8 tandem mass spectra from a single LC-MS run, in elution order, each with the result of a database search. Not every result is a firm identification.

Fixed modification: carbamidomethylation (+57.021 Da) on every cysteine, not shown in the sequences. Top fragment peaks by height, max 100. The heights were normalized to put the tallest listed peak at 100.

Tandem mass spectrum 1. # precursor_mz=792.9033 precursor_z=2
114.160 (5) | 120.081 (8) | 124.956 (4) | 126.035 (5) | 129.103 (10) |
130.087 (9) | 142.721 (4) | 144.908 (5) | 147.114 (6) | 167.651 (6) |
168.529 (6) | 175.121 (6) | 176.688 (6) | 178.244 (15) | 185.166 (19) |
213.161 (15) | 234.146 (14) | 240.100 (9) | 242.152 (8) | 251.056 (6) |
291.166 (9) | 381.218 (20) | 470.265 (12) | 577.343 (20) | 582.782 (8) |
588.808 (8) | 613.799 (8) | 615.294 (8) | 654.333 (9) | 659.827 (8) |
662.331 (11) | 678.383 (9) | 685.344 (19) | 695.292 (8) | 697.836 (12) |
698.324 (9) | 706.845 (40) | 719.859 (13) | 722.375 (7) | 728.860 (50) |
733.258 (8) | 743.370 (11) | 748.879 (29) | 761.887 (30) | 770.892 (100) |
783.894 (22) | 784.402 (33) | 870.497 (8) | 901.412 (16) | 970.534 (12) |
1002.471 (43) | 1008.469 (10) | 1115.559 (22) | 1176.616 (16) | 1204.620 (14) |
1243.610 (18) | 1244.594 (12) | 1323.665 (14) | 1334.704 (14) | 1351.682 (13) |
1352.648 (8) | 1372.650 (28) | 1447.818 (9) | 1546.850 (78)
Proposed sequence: no reliable match

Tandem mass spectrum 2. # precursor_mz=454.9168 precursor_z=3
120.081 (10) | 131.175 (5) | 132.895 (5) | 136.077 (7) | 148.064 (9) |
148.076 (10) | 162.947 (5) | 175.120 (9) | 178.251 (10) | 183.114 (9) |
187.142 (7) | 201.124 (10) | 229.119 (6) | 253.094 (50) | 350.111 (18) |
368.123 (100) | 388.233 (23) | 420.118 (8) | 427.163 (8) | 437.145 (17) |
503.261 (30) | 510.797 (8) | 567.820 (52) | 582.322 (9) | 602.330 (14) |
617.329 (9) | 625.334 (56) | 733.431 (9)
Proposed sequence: unknown

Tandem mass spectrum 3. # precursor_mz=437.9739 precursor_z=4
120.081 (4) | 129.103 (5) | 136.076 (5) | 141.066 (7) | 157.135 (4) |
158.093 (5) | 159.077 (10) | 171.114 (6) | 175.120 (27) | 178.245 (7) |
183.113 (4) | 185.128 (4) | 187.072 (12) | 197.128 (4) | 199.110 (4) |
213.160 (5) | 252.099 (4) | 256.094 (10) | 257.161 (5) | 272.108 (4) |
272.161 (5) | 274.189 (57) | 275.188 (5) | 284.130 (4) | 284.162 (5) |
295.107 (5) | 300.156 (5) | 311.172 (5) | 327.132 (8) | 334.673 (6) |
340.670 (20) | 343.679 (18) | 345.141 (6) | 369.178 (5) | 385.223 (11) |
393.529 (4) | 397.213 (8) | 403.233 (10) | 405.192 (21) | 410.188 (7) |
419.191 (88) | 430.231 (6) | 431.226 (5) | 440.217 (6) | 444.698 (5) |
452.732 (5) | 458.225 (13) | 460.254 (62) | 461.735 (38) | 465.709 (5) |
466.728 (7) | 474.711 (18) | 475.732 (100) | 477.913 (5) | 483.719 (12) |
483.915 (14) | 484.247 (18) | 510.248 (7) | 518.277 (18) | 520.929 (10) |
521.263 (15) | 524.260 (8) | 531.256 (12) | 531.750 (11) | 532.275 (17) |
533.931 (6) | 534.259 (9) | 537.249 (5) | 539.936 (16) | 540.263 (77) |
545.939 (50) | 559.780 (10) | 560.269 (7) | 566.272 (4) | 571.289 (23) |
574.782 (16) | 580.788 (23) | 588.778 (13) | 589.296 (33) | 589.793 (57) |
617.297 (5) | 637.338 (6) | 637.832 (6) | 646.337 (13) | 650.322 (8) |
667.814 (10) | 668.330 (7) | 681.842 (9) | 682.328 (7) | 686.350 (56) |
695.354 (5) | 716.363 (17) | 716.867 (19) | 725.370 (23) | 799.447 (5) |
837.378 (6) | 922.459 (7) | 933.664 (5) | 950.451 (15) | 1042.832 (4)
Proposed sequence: LGESAIVIELPEGEVR, carrying a calcium ion in place of two protons (+37.947 Da) at an undetermined site
ID confidence: fairly high
Annotated peaks:
141.066 int(SA-H2O)
157.135 int(AI-CO)
158.093 y1-NH3
159.077 int(SA)
171.114 b2
175.120 y1
185.128 int(AI)
187.072 int(GE)
213.160 int(IV)
257.161 y2-NH3
272.161 a3
274.189 y2
300.156 b3
334.673 y6-H2O++
343.679 y6++
345.141 int(GESA)
369.178 b4-H2O
385.223 y3-H2O
397.213 int(LPEG)
403.233 y3
430.231 a5
440.217 b5-H2O
458.225 b5
460.254 y4
474.711 y8-H2O++
483.719 y8++
531.256 y9-H2O++
531.750 y9-NH3++
540.263 y9++
571.289 y5-H2O
580.788 y10-H2O++
589.296 y5
589.793 y10++
637.338 y11-H2O++
646.337 y11++
686.350 y6
716.363 y13-H2O++
716.867 y13-H2O++ isotope
725.370 y13++
922.459 a9
950.451 b9

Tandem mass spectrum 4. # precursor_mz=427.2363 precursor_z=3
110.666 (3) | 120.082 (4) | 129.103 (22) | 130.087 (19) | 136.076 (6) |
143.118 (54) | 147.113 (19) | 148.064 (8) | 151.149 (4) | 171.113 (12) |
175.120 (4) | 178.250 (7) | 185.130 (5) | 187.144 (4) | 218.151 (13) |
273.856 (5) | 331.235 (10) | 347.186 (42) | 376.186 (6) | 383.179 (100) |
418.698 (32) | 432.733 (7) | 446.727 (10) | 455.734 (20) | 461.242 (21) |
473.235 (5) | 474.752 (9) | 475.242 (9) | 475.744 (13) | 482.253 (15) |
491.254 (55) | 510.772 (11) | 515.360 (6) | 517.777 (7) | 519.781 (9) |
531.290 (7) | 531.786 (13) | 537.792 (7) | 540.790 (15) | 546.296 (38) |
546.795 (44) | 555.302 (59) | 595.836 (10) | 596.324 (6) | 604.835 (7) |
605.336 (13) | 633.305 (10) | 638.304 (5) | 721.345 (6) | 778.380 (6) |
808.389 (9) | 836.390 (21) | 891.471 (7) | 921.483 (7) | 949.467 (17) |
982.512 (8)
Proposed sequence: AVAGLSLDAILAK, carrying a calcium ion in place of two protons (+37.947 Da) at an undetermined site
ID confidence: fairly high
Annotated peaks:
129.103 y1-H2O
130.087 y1-NH3
143.118 a2
147.113 y1
171.113 b2
218.151 y2
331.235 y3
510.772 y10-H2O++
515.360 y5
519.781 y10++
546.296 y11-H2O++
546.795 y11-H2O++ isotope
555.302 y11++
595.836 y12-H2O++
596.324 y12-NH3++
604.835 y12++
808.389 a9
836.390 b9
949.467 b10

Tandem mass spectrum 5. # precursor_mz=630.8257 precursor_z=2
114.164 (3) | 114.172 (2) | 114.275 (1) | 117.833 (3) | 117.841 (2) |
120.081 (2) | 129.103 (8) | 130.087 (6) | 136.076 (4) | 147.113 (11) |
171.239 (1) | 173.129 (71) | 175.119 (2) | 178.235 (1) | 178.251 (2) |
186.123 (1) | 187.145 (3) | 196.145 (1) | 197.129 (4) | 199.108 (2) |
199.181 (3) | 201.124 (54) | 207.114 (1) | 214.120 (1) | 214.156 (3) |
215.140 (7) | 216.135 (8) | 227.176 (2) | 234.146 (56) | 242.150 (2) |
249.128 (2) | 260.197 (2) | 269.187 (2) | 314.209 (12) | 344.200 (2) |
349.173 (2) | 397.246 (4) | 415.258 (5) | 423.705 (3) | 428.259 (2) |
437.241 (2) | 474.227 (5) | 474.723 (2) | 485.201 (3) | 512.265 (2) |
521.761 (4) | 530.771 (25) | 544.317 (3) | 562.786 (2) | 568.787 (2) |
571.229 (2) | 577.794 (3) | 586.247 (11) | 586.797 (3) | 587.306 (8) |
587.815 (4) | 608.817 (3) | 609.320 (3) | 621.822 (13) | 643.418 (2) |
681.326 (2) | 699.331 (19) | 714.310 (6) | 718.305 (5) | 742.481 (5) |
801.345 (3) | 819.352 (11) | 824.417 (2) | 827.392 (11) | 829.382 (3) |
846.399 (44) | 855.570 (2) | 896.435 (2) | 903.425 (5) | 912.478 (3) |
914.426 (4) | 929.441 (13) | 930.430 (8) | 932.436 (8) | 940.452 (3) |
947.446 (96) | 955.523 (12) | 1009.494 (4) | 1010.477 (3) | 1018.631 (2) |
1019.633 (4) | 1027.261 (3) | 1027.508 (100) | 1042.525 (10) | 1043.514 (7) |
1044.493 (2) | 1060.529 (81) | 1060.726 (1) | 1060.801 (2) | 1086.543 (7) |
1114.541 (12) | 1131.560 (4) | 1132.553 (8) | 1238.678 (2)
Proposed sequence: no reliable match

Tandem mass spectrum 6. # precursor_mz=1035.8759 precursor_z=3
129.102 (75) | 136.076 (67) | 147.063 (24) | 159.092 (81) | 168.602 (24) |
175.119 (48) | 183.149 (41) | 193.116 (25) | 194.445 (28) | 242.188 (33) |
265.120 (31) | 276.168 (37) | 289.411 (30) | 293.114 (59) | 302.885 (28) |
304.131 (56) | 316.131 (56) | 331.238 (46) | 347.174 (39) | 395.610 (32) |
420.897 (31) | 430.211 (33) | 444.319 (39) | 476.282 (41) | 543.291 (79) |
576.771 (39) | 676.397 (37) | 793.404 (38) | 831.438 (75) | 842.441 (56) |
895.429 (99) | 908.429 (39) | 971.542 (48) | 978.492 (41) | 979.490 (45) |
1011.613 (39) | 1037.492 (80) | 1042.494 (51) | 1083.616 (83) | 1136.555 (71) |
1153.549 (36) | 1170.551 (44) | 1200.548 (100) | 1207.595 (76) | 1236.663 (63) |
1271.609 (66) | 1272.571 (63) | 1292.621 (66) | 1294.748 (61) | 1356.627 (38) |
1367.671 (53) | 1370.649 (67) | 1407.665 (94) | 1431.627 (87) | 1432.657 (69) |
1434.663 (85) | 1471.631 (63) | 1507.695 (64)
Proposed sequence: LKPTTPFGQLPILQVDGEQFGQSM[Oxidation]SITR at M+1
ID confidence: fairly high
Modified residues: oxidation on M24 | Formula: C138H222N36O43S | Matched intensity: 24% | Stretches of unproven order: L1-K2, P3-L10, P11-V15, G17-E18, G21-M24, S25-I26
Annotated peaks:
175.119 y1
242.188 b2
276.168 y2
476.282 y4
576.771 y10-H2O++
895.429 y8
978.492 y9-CH4SO
979.490 y9-CH4SO isotope
1042.494 y9
1083.616 b10
1153.549 y10-NH3
1170.551 y10
1292.621 y12-CH4SO
1356.627 y12
1471.631 y13

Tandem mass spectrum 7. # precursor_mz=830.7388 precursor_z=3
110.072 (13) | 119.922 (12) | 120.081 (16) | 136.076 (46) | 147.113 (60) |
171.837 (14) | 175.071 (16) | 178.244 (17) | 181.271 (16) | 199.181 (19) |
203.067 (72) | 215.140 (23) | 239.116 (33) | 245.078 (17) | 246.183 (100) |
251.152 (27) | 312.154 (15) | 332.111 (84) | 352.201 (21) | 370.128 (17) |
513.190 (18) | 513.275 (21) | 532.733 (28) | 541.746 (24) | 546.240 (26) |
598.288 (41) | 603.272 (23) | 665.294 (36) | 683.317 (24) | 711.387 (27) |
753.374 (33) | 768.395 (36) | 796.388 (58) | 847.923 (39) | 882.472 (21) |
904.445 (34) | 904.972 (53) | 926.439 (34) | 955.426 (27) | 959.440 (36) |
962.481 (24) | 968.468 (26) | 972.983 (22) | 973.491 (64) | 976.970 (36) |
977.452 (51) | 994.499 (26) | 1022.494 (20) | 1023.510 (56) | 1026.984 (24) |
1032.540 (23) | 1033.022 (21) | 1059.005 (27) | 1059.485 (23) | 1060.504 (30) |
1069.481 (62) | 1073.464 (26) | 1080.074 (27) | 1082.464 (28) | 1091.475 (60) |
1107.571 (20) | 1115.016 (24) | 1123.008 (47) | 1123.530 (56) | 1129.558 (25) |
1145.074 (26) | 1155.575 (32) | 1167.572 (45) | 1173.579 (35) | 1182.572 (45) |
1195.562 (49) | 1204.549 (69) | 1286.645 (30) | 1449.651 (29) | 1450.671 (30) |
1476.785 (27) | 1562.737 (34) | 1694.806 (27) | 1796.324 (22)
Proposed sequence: unidentified

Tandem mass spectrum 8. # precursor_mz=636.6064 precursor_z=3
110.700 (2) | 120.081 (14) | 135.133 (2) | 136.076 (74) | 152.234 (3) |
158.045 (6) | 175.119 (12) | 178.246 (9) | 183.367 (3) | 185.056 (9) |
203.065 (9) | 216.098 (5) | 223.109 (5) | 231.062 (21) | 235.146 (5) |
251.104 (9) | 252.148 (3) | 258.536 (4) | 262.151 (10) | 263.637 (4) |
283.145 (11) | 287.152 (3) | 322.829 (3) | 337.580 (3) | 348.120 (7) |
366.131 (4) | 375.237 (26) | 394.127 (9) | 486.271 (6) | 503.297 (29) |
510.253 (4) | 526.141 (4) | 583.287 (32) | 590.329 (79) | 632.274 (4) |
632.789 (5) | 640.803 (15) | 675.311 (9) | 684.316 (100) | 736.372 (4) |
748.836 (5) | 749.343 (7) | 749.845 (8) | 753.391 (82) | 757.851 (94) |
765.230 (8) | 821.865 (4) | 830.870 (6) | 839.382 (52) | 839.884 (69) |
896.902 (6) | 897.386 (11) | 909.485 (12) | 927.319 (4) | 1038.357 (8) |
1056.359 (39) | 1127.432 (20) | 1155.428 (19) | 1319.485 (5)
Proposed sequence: unidentified

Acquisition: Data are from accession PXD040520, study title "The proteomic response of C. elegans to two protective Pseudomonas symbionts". Species: Caenorhabditis elegans. About 1,500 worms per replicate were lysed with SDS/guanidinium buffer, sonicated with glass beads, reduced, alkylated and digested by SP3. Label-free DDA HCD nanoLC-MS/MS used a 2 h gradient on a 50 cm C18 column with an Orbitrap Fusion Lumos. Experimental condition: material: whole body; genotype: wild type; treatment: Pseudomonas lurida MYb11; time: 12 h post L4 (young adult); medium: peptone-free medium plates. Enzyme: trypsin. Fragment spectra were generated by HCD and measured on Orbitrap Fusion Lumos.